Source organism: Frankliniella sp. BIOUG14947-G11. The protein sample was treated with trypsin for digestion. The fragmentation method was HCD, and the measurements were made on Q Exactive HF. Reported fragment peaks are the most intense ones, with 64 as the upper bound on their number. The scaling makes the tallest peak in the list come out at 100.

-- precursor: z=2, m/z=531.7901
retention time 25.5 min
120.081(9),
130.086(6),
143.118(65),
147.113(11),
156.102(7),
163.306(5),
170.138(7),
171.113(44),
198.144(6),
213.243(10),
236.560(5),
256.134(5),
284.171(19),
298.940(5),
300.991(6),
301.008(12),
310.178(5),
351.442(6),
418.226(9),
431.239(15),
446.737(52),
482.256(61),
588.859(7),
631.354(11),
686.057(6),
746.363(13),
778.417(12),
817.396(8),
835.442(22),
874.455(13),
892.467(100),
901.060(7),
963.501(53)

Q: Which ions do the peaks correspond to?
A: 120.081 imm F, 130.086 y1-NH3, 143.118 a2, 147.113 y1, 171.113 b2, 284.171 y2, 418.226 y6 2+, 431.239 y3, 446.737 y7 2+, 482.256 y8 2+, 631.354 y4, 778.417 y5, 835.442 y6, 892.467 y7, 963.501 y8

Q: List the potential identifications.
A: VAGGFK[Lactyl]FHK
ID confidence: 90%
Runners-up: n/a

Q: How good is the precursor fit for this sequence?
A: Compared with the calculated m/z (531.7902), the error amounts to -0.2 ppm.

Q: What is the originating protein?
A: Cysteine-rich protein 1 (LOC113216250, A0A9C6XW61, Frankliniella occidentalis), residues 25 to 33 (not unique: other genes encoding it, 1).